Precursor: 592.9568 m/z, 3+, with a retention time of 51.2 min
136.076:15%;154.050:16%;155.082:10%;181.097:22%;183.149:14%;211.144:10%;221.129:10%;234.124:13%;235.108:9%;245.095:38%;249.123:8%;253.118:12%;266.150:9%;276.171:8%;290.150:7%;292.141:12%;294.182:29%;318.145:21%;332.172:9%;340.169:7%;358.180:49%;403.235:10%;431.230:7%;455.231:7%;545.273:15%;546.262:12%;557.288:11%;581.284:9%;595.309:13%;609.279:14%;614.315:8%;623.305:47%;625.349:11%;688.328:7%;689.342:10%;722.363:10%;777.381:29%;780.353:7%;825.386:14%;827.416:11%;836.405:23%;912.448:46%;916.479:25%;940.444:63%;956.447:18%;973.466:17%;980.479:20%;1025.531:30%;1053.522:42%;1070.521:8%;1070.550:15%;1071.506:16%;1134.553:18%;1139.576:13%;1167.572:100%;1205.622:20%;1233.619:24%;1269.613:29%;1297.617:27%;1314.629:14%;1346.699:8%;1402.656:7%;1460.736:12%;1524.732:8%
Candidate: M[Oxidation]PLPPHPGHPGYINFS, probability 99%
PTMs: oxidation on M1
Formula: C83H117N21O21S
Calculated mass: 1775.8454 Da
Precursor mass error: +1.8 ppm
Cleavages seen: 9 of 15
Observed mass: 1775.849 Da
Order not fixed by the main ion series: M1-P2, P5-H6, P7-H9, P10-G11, I13-N14
Peak labels: 136.08 = immonium Y; 181.10 = b2-CH4SO; 235.11 = y2-H2O; 245.10 = b2; 253.12 = y2; 292.14 = int. HPG; 294.18 = b3-CH4SO; 318.15 = int. PGY; 332.17 = int. PPH; 340.17 = b3-H2O; 358.18 = b3; 431.23 = int. PGYI; 455.23 = b4; 545.27 = int. PGYIN; 609.28 = int. PGHPGY; 623.31 = int. PPHPGH; 625.35 = b6-CH4SO; 689.34 = b6; 780.35 = y7-NH3; 836.41 = b15²⁺; 916.48 = b9-CH4SO; 980.48 = b9; 1070.55 = b11-CH4SO; 1134.55 = b11; 1233.62 = b12-CH4SO; 1269.61 = a12; 1297.62 = b12; 1346.70 = b13-CH4SO; 1402.66 = y13-NH3; 1460.74 = b14-CH4SO; 1524.73 = b14

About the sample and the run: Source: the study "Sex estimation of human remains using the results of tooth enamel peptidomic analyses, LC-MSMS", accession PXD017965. The sample material stems from Homo sapiens. Recorded for this sample: material: tooth enamel (archaeological remains). Protease: none. Note that the instrument was Q Exactive.